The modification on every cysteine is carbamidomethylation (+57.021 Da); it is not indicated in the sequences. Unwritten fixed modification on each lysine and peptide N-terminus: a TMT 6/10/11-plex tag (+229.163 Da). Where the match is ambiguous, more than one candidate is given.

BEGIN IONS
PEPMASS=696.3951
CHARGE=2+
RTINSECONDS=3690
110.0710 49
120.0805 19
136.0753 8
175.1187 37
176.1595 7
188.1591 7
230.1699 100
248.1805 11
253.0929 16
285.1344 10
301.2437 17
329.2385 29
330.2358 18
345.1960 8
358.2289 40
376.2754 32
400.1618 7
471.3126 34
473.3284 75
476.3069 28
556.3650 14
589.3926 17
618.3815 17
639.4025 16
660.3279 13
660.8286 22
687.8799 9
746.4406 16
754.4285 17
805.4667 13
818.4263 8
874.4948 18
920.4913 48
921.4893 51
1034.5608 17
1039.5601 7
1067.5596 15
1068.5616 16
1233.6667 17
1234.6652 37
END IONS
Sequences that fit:
- QIFQQLTER (confidence 0.99)
Modifications: only the fixed ones; Calculated mass: 1390.7772 Da; Precursor mass error: -1.1 ppm; Bonds covered: 6 of 8; Neutral mass: 1390.776 Da
Explained peaks: 120.0805 immonium F; 175.1187 y1; 230.1699 intact tag; 330.2358 a1; 358.2289 b1; 471.3126 b2; 618.3815 b3; 687.8799 precursor-17^2; 746.4406 b4; 874.4948 b5; 1034.5608 y8
Probably co-isolated: VFITDDFHDM[Oxidation]M[Oxidation]PK (3+), giving 376.2754 y1; 473.3284 y2; 476.3069 b2; 589.3926 b3; 805.4667 b5; 920.4913 b6; 1067.5596 b7

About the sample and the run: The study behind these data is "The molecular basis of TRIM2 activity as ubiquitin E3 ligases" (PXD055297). Species in the dataset: Homo sapiens and Mus musculus. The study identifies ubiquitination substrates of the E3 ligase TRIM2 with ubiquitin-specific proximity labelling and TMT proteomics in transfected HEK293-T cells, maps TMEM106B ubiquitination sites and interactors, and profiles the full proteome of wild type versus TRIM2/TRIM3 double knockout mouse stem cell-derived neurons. Sample conditions: method: TMT isobaric labelling, high pH reversed-phase fractionation, nanoLC-MS/MS DDA; fraction: fraction 3. Protein cleavage by trypsin. Dissociation method: HCD.